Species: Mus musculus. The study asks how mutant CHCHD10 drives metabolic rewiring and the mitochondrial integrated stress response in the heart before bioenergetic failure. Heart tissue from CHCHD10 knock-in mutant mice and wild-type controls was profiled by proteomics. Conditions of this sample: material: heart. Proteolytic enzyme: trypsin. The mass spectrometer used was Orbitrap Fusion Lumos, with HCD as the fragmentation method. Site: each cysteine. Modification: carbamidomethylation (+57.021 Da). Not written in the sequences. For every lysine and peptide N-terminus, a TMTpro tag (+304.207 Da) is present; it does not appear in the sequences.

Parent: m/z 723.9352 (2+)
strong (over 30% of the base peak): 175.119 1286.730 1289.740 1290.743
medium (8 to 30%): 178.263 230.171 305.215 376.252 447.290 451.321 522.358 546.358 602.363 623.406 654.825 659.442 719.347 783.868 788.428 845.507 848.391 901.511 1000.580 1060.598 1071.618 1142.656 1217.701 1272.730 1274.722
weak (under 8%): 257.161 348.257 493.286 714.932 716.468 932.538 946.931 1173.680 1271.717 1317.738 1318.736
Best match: AAVLGESAGLVR
ID confidence: very strong
Theoretical neutral mass: 1445.8527 Da
Precursor mass error: +2.2 ppm
Intensity explained: 41%
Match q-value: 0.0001
Measured neutral mass: 1445.856 Da
Order not shown by the fragments: A8-G9
Interpreted peaks: 175.119 (y1) | 1071.618 (y11) | 602.363 (y6) | 546.358 (b3) | 376.252 (b1) | 447.290 (b2) | 901.511 (y9) | 659.442 (b4) | 788.428 (y8) | 1060.598 (b9) | 1000.580 (y10) | 845.507 (b6) | 305.215 (intact tag) | 257.161 (y2-NH3) | 716.468 (b5) | 1173.680 (b10) | 348.257 (a1) | 714.932 (precursor-H2O++) | 932.538 (b7)